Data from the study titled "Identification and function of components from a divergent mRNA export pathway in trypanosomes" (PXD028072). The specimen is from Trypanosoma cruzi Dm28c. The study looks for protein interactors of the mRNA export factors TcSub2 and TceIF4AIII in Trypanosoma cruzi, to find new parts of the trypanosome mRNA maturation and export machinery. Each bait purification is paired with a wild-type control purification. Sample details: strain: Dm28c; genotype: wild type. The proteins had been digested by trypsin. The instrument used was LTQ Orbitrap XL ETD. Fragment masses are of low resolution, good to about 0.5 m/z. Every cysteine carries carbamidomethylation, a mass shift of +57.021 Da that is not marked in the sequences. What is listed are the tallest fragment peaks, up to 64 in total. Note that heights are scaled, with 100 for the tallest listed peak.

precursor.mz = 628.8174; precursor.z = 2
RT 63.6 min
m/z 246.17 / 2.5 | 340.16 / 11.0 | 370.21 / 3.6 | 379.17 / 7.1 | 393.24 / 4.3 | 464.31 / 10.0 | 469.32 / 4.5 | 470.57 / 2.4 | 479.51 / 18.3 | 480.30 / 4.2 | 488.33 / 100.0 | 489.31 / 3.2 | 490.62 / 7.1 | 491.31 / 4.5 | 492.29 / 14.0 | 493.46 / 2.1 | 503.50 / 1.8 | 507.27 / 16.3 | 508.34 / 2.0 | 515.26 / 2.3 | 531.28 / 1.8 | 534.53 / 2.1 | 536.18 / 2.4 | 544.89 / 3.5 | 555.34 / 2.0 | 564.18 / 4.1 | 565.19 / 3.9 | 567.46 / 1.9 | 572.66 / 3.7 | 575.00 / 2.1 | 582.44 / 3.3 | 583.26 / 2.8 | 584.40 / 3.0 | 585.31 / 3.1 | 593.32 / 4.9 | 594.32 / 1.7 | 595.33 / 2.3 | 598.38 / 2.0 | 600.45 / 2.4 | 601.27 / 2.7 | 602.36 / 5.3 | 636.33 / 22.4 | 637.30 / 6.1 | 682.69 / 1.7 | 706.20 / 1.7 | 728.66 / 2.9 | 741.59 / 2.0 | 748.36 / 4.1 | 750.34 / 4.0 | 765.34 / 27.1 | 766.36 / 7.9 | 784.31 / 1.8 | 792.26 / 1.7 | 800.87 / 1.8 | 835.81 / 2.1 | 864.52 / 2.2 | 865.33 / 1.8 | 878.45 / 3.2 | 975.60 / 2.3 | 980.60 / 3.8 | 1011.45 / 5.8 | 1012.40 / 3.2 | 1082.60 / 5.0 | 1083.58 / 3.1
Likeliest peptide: (pyro)-QGLPLEENFAR, probability 0.99
Modifications: cyclisation to pyroglutamate on the N-terminus
Molecular formula: C56H85N15O18
Share of listed intensity explained: 70%
Cleavages seen: 9 of 10
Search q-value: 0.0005
Precursor neutral mass: 1255.620 Da
Assigned peaks:
| m/z | ion |
|---|---|
| 246.17 | y2 |
| 379.17 | b4 |
| 393.24 | y3 |
| 464.31 | a5 |
| 479.51 | y8-H2O 2+ |
| 488.33 | y8 2+ |
| 492.29 | b5 |
| 493.46 | b5 iso1 |
| 507.27 | y4 |
| 508.34 | y4 iso1 |
| 544.89 | y9 2+ |
| 593.32 | a6 |
| 636.33 | y5 |
| 637.30 | y5 iso1 |
| 748.36 | y6-NH3 |
| 750.34 | b7 |
| 765.34 | y6 |
| 766.36 | y6 iso1 |
| 864.52 | b8 |
| 878.45 | y7 |
| 975.60 | y8 |
| 1011.45 | b9 |
| 1012.40 | b9 iso1 |
| 1082.60 | b10 |
| 1083.58 | b10 iso1 |